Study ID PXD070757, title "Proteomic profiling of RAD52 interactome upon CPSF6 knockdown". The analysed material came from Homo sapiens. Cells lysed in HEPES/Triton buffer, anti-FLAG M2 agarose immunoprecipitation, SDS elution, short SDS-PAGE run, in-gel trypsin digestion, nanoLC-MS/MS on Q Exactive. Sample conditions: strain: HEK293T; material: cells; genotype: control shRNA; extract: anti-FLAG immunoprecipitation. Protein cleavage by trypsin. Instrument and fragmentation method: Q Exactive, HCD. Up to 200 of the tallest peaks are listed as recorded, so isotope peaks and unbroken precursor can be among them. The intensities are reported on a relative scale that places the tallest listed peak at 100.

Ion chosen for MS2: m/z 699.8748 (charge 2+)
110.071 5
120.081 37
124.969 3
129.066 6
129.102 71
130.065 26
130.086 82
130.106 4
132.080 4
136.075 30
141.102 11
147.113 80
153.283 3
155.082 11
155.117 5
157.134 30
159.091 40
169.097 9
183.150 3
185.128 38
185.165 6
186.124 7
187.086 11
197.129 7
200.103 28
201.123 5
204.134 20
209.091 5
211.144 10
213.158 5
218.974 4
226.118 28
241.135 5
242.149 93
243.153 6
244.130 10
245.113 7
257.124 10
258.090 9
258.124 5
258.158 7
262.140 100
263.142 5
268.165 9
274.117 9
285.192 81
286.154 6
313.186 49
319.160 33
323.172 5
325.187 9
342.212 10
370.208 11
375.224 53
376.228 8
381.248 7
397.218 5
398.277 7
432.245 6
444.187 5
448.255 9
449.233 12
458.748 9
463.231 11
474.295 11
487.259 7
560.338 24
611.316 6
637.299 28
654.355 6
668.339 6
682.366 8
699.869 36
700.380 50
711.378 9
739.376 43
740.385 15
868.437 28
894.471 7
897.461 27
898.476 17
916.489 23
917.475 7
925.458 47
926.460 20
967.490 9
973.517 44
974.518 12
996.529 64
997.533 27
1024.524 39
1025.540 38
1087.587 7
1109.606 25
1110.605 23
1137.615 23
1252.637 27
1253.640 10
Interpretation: [Carbamidomethyl]-KVM[Oxidation]HLQDVEVK (confidence 50%); or K[Carbamidomethyl]VM[Oxidation]HLQDVEVK (confidence 30%); or KVM[Oxidation]H[Carbamidomethyl]LQDVEVK (confidence 5%)
Localization is not certain.
Protein match: E3 ubiquitin-protein ligase TRIM4 (TRIM4, Q9C037) | Protein's organism: Homo sapiens
What each peak is under the best match: 147.113 [y1], 375.224 [y3], 474.295 [y4], 186.124 [b1], 285.192 [b2], 682.366 [b5], 925.458 [b7], 463.231 [b7++], 1024.524 [b8], 1252.637 [b10], 129.102 [y1-H2O], 130.086 [y1-NH3], 286.154 [y5-H2O++], 268.165 [b2-NH3], 897.461 [a7], 996.529 [a8], 699.869 [prec++], 110.071 [H immonium], 130.106 [y1-H2O iso1], 376.228 [y3 iso1], 926.460 [b7 iso1], 997.533 [a8 iso1], 1253.640 [b10 iso1]